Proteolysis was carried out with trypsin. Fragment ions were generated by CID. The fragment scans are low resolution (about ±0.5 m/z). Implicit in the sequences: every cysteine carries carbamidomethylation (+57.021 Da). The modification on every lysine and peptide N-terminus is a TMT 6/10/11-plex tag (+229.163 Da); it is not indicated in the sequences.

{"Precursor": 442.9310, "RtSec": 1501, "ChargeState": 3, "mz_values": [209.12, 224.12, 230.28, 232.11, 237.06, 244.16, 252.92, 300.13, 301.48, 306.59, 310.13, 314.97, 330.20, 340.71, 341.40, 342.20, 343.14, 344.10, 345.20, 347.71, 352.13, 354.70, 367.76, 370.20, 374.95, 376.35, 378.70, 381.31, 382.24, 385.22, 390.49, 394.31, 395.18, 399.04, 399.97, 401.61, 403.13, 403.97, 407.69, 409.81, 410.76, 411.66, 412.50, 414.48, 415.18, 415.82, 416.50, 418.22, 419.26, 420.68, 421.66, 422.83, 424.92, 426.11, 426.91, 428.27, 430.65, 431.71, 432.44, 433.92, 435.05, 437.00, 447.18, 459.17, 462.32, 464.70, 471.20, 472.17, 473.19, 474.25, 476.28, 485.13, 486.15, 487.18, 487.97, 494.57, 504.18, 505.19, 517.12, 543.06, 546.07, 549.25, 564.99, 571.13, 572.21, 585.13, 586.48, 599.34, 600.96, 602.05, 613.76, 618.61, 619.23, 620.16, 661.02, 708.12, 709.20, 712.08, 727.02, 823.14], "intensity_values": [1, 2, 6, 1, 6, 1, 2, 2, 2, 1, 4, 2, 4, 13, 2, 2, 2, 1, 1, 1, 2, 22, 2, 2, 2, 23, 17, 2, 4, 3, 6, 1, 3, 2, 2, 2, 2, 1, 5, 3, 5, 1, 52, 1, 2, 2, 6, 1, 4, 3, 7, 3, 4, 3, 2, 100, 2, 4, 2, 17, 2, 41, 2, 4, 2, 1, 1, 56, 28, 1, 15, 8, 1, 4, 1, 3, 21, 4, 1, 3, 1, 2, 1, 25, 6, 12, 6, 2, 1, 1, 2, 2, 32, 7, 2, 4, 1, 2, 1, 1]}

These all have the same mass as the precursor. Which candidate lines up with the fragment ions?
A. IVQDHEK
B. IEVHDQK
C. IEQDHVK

B

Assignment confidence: 99%
Fragment assignments: {"b1": 343.14, "b4(2+)": 354.70, "y1": 376.35, "y4(2+)": 378.70, "b5(2+)": 412.50, "y5(2+)": 428.27, "prec-H2O(3+)": 437.00, "b2": 472.17, "b6(2+)": 476.28, "y2-NH3": 487.18, "y2": 504.18, "y2 iso1": 505.19, "b3": 571.13, "b3 iso1": 572.21, "y3": 619.23, "y3 iso1": 620.16}